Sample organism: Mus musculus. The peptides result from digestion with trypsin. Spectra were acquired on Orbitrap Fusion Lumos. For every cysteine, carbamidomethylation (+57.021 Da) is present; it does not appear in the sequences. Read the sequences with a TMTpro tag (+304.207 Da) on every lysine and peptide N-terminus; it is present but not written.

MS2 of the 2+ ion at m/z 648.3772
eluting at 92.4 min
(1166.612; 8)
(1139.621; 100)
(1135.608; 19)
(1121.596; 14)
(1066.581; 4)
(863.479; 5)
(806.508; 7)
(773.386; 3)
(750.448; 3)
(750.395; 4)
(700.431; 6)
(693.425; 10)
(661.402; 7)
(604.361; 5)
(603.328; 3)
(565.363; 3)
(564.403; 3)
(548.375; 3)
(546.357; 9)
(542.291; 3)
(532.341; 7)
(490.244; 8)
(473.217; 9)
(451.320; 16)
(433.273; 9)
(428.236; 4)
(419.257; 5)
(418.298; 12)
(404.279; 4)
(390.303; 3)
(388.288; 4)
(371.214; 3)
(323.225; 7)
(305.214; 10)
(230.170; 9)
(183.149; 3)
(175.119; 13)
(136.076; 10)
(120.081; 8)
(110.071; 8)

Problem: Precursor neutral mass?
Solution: Subtract 1.00728 from the m/z and multiply the result by 2: 1294.740 Da.

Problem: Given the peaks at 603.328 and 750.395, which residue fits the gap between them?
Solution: Gap: 147.067 | Match: phenylalanine (F) | Residue mass: 147.068

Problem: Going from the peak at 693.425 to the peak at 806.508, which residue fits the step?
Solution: The match is leucine or isoleucine (L/I): gap 113.083, residue mass 113.084.

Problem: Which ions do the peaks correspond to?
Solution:
ion	m/z
y1	175.119
y4	490.244
y5	603.328
y6	750.395
y7	863.479
b1	433.273
b2	546.357
b3	693.425
b4	806.508
y4-17	473.217
imm. F	120.081
intact tag	305.214

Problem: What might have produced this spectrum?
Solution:
1. QLFLPSMR	99%